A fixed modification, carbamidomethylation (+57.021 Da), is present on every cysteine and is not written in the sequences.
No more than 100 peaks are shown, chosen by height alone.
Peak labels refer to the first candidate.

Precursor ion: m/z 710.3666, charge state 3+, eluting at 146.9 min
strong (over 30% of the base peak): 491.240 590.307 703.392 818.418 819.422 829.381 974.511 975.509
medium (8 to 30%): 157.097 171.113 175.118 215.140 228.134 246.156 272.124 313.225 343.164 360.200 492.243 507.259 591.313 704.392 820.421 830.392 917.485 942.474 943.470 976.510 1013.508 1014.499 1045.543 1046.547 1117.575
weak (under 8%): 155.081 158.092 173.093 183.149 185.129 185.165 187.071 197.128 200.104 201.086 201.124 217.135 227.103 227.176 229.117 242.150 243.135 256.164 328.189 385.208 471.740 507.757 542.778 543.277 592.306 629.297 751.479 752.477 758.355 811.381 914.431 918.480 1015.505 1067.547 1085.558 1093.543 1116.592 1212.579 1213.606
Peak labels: 175.118 [y1+ +R] | 246.156 [y2+ +A] | 360.200 [y3+ +N] | 491.240 [y4+ +M] | 590.307 [y5+ +V] | 703.392 [y6+ +L] | 818.418 [y7+ +D] | 917.485 [y8+ +V] | 974.511 [y9+ +G] | 1045.543 [y10+ +A] | 1116.592 [y11+ +A] | 171.113 [b2+ +GL] | 228.134 [b3+ +G] | 758.355 [b8+] | 829.381 [b9+ +A] | 942.474 [b10+ +L] | 1013.508 [b11+ +A] | 158.092 [y1-NH3+] | 811.381 [b9-H2O+] | 157.097 [internal GV] | 173.093 [internal AE-CO] | 185.129 [internal AL] | 200.104 [internal AAG] | 201.086 [internal AE] | 201.124 [internal DL-CO] | 229.117 [internal DL] | 256.164 [internal ALA] | 272.124 [internal AEA] | 328.189 [internal VDL] | 343.164 [internal AGVD] | 385.208 [internal AEAL] | 492.243 [y4+ isotope] | 591.313 [y5+ isotope] | 704.392 [y6+ isotope] | 819.422 [y7+ isotope] | 820.421 [y7+ 2nd isotope] | 830.392 [b9+ isotope] | 918.480 [y8+ isotope] | 943.470 [b10+ isotope] | 975.509 [y9+ isotope] | 976.510 [y9+ 2nd isotope] | 1046.547 [y10+ isotope]
Proposed peptide: GLGLGCAEALAAAGVDLVMNAR [99%]
Elemental formula: C89H153N27O29S2; Calculated monoisotopic mass: 2128.0769 Da; Precursor mass error: +0.5 ppm; Intensity explained: 83%; Bonds covered: 16 of 21; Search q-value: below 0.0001; Source protein: Oxidoreductase, short chain dehydrogenase/reductase family (SPO2692, Q5LQ04); Precursor neutral mass: 2128.078 Da; Stretches of unproven order: G1-L2, L4-E8

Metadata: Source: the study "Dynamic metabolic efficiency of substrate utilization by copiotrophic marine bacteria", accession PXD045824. Species listed for the study: Alteromonas macleodii and Ruegeria pomeroyi DSS-3. Sample details: strain: DSS-3; material: cells; medium: acetate. Digest: trypsin. Instrument for these spectra: Orbitrap Fusion.